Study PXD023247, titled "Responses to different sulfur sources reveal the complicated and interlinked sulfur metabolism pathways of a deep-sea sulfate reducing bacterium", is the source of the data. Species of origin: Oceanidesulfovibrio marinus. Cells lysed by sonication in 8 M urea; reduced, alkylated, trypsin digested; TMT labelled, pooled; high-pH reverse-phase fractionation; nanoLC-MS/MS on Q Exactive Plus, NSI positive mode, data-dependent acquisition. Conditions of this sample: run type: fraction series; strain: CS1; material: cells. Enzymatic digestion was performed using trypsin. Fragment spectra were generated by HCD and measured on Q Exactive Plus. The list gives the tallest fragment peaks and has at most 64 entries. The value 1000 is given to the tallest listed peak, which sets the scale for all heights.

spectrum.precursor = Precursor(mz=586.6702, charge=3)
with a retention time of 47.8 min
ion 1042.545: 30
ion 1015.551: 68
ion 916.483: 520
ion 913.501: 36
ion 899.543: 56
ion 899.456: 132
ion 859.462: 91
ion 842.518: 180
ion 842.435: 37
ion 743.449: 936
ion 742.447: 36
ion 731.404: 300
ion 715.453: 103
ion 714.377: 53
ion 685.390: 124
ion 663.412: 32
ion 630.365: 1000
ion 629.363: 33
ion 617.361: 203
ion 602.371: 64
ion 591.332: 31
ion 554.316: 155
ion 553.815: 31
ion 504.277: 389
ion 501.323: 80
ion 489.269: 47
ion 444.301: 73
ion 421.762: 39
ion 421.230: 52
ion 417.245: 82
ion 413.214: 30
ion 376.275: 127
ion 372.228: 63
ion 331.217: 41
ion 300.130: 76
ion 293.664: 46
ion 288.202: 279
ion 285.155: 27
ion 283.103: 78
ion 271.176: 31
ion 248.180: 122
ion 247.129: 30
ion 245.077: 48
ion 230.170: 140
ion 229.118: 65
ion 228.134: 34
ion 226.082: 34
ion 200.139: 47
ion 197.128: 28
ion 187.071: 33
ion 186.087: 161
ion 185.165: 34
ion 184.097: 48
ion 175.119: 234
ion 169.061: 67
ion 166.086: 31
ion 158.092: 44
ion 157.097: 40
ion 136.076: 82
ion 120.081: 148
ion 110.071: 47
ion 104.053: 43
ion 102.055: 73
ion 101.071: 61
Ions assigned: 175.12: y1 +R, 288.20: y2 +L, 417.25: y3 +E, 504.28: y4 +S, 617.36: y5 +L, 731.40: y6 +N, 859.46: y7 +Q, 916.48: y8 +G, 1015.55: y9 +V, 331.22: b1 +[TMT6plex]-T, 444.30: b2 +L, 501.32: b3 +G, 630.37: b4 +E, 743.45: b5 +L, 842.52: b6 +V, 899.54: b7 +G, 158.09: y1-NH3, 271.18: y2-NH3, 714.38: y6-NH3, 842.44: y7-NH3, 421.23: y7-H2O 2+, 899.46: y8-NH3, 602.37: a4, 715.45: a5, 157.10: int VG, 169.06: int GE-H2O, 186.09: int GQ, 187.07: int GE, 200.14: int NL-CO, 228.13: int NL, 285.16: int VGQ, 300.13: int GQN, 413.21: int GQNL, 101.07: Q immonium, 102.06: E immonium, 230.17: tag ion
First choice: [TMT6plex]-TLGELVGQNLSELR
Confidence in the match: 99%
Modified residues: a TMT 6/10/11-plex tag on the N-terminus
Formula: C73[13C]4H133N20[15N]O25
Theoretical neutral mass: 1756.9886 Da
Error: +0.1 ppm
Explained intensity: 78%
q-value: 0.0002
Measured neutral mass: 1756.989 Da
Stretches of unproven order: none